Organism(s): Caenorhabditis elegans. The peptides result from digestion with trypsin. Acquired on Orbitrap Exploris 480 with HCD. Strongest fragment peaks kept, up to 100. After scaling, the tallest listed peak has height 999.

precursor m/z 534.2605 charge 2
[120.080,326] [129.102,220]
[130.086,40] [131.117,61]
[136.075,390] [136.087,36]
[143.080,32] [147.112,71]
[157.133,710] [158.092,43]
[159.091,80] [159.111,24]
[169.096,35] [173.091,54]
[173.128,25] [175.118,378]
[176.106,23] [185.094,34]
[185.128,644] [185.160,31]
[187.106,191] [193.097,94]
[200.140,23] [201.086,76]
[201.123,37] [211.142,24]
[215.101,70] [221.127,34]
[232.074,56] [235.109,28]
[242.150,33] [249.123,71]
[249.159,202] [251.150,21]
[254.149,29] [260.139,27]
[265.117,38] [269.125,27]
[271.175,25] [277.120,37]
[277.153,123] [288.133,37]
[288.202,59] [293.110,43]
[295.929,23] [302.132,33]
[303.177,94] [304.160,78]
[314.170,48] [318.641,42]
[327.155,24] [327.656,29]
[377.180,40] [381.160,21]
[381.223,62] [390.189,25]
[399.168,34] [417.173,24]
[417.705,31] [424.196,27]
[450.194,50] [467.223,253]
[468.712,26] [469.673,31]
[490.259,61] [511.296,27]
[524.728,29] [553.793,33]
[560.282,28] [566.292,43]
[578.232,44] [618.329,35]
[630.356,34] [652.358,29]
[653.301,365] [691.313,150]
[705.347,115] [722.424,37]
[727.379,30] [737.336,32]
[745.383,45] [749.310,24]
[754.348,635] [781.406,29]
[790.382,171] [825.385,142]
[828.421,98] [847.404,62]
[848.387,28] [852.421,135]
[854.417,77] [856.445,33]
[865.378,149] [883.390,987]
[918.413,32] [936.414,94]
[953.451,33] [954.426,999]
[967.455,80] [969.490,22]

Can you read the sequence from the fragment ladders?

The precursor has m/z 534.2605 and charge 2+, which gives a neutral mass of 1066.506 Da.

y ladder as read from the C-terminus, with water plus a proton (19.018) as the base:
y1 175.118: +156.100 = R
y2 304.160: +129.042 = E
y3 467.223: +163.063 = Y
y4 653.301: +186.078 = W
y5 754.348: +101.047 = T
y6 883.390: +129.042 = E
y7 954.426: +71.036 = A
Delta mass, final y ion to intact peptide (MH+): 113.09 = L/I

b ladder, starting at 1.007 for a proton, read from the N-terminus:
b2 185.128: +184.121 = maybe A + L/I; order not shown
b3 314.170: +129.042 = E

IAETWYER is the matched peptide, and its calculated mass is 1066.508 Da. Note that the steps do not separate L from I.

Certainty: 0.99
Labelled peaks: 175.118 y1, 304.160 y2, 467.223 y3, 653.301 y4, 327.155 y4++, 754.348 y5, 883.390 y6, 954.426 y7, 185.128 b2, 314.170 b3, 158.092 y1-NH3, 450.194 y3-NH3, 318.641 y4-NH3++, 865.378 y6-H2O, 936.414 y7-H2O, 468.712 y7-H2O++, 157.133 a2, 173.091 int(AE-CO), 201.086 int(AE), 260.139 int(TW-CO), 265.117 int(YE-CO), 288.133 int(TW), 293.110 int(YE), 302.132 int(AET), 417.173 int(ETW), 136.075 imm Y, 159.091 imm W